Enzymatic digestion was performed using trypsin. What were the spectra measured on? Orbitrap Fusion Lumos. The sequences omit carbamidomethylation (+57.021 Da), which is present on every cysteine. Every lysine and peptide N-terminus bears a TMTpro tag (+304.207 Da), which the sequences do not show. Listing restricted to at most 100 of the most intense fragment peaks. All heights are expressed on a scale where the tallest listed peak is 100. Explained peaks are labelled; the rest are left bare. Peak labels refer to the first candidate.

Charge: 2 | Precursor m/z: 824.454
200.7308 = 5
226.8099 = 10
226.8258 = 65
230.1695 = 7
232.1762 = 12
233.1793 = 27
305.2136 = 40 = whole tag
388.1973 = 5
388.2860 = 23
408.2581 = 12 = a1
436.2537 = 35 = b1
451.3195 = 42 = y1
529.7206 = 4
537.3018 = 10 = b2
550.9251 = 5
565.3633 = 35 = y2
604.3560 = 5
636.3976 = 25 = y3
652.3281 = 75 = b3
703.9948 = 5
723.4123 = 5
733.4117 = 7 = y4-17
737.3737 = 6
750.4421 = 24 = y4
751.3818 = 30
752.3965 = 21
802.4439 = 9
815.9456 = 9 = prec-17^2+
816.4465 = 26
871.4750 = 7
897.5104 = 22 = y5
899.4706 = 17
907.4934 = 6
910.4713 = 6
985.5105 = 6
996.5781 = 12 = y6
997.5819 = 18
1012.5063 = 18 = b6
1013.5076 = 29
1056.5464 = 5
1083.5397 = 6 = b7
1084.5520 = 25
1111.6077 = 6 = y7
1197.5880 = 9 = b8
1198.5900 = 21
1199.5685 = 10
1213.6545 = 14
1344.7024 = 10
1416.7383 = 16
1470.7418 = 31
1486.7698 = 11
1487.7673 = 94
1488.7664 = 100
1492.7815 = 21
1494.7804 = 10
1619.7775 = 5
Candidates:
  MTDVFNANK: confident
Formula: C60[13C]14H120N14[15N]4O21S; Calculated mass: 1646.8947 Da; Precursor neutral mass: 1646.893 Da; Stretches of unproven order: none